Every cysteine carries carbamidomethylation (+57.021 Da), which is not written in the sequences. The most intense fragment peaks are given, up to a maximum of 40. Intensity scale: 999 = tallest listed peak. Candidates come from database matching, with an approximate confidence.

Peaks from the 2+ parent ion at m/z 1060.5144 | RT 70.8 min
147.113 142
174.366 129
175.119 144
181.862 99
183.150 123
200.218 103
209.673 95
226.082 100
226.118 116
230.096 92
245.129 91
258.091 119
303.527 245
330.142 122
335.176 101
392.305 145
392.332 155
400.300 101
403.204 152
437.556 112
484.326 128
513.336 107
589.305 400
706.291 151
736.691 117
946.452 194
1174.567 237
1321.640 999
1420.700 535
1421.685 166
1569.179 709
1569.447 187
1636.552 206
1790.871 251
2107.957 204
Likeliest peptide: QNSPCLVFIDEIDSVGGNR 90%
Mods: only the fixed ones
Elemental formula: C89H142N26O32S
Mass error: +6.5 ppm
Bonds covered: 8 of 18
Precursor neutral mass: 2119.014 Da
Order taken from the database: Q1-S3, P4-L6, I9-D10, E11-D13, S14-V15, G16-N18
Fragment ions:
- y1, 175.119
- b2-NH3, 226.082
- int PC-CO, 230.096
- int PC, 258.091
- b3, 330.142
- y4, 403.204
- y6, 589.305
- b8, 946.452
- b10, 1174.567
- y12, 1321.640
- y13, 1420.700
- y16, 1790.871

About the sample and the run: Sample organism: Schistosoma mansoni. Conditions of this sample: material: esophageal fragment; time: adult, 45 days after mouse infection. Proteins were subjected to digestion with trypsin.